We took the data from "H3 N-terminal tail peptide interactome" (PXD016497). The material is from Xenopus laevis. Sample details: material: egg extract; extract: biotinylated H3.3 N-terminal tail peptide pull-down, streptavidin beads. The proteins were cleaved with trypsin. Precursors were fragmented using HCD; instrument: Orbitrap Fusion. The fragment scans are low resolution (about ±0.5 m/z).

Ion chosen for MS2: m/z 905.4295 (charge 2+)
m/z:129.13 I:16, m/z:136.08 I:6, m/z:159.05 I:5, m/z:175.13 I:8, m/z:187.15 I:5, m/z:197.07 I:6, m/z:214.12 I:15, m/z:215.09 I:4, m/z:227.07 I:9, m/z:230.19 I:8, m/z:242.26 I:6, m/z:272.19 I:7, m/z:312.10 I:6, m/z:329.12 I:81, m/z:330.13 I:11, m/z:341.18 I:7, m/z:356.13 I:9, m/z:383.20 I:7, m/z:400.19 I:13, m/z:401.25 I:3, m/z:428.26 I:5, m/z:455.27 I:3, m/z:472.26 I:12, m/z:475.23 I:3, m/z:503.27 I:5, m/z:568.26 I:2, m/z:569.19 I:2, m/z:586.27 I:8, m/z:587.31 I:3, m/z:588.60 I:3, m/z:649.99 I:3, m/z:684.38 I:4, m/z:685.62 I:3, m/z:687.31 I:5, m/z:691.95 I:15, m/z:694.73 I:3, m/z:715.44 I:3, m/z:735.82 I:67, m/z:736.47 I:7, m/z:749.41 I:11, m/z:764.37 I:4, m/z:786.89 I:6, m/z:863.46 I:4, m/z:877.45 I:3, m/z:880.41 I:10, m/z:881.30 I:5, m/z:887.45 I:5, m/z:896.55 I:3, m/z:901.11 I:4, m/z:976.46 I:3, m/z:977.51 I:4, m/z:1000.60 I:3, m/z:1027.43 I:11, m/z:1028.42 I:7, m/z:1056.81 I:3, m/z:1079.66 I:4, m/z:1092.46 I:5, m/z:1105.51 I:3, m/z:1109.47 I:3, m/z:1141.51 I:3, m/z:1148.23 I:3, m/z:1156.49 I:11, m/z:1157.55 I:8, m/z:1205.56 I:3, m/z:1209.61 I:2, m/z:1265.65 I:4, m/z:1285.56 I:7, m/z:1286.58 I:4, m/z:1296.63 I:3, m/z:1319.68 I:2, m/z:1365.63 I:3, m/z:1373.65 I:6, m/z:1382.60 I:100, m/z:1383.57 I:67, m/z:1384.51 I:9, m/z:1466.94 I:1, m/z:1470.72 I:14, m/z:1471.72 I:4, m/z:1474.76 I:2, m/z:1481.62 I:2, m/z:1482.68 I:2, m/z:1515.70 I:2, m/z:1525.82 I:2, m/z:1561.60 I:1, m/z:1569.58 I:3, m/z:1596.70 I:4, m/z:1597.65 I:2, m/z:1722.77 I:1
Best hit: VNDVPEEFMYNPVTR
Conf.: 0.99
Modifications: none
Precursor mass error: +2.3 ppm
Share of listed intensity explained: 58%
Bonds covered: 11 of 14
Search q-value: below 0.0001
Neutral mass: 1808.844 Da
Assignments: 136.08 = imm(Y); 175.13 = y1; 197.07 = b2-17; 214.12 = b2; 312.10 = b3-17; 329.12 = b3; 400.19 = a4; 428.26 = b4; 455.27 = y4-17; 472.26 = y4; 568.26 = y5-18; 586.27 = y5; 587.31 = y5 isotope; 691.95 = y11^2; 749.41 = y6; 863.46 = y7-17; 880.41 = y7; 881.30 = y7 isotope; 896.55 = precursor-18^2; 1027.43 = y8; 1028.42 = y8 isotope; 1156.49 = y9; 1157.55 = y9 isotope; 1285.56 = y10; 1286.58 = y10 isotope; 1365.63 = y11-17; 1382.60 = y11; 1383.57 = y11 isotope; 1596.70 = y13; 1597.65 = y13 isotope